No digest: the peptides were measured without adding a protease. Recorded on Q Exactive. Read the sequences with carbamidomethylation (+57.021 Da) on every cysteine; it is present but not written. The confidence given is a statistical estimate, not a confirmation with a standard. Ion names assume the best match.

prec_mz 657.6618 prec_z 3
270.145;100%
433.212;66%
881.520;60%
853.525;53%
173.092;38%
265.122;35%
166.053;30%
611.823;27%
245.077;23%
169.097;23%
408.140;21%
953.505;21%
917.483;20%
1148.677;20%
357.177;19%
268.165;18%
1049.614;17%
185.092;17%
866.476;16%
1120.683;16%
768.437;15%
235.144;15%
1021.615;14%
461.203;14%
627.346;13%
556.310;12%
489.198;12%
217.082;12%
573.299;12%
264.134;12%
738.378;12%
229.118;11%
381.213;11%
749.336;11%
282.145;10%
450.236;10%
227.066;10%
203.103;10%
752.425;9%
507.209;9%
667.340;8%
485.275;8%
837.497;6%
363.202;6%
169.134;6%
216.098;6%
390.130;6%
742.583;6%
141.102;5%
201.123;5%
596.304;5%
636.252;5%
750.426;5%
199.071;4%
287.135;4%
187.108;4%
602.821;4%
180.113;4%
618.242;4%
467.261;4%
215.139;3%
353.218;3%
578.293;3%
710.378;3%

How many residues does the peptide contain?
19 residues long.

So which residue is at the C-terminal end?
Glycine, i.e. G.

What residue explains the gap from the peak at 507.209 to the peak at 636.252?
Measured gap 129.043 versus residue mass 129.043: a match to glutamate (E).

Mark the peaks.
173.092 = y2, 270.145 = y3, 357.177 = y4, 485.275 = y5, 556.310 = y6, 627.346 = y7, 611.823 = y13++, 245.077 = b2, 408.140 = b3, 507.209 = b4, 636.252 = b5, 749.336 = b6, 467.261 = y5-H2O, 738.378 = y8-NH3, 602.821 = y13-H2O++, 227.066 = b2-H2O, 390.130 = b3-H2O, 489.198 = b4-H2O, 618.242 = b5-H2O, 217.082 = a2, 264.134 = internal PPS-H2O, 282.145 = internal PPS, 287.135 = internal SQA, 381.213 = internal PPSV, 596.304 = internal PPSVSQ

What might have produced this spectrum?
EDYVELPPSVSQAAKSPPG
How sure: 0.99
Alternatives: none

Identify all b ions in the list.
b2, b3, b4, b5 and b6.

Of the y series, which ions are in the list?
y2, y3, y4, y5, y6, y7 and y13.

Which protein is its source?
Cytokine receptor common subunit beta (Csf2rb, P26955, Mus musculus), residues 763 to 781.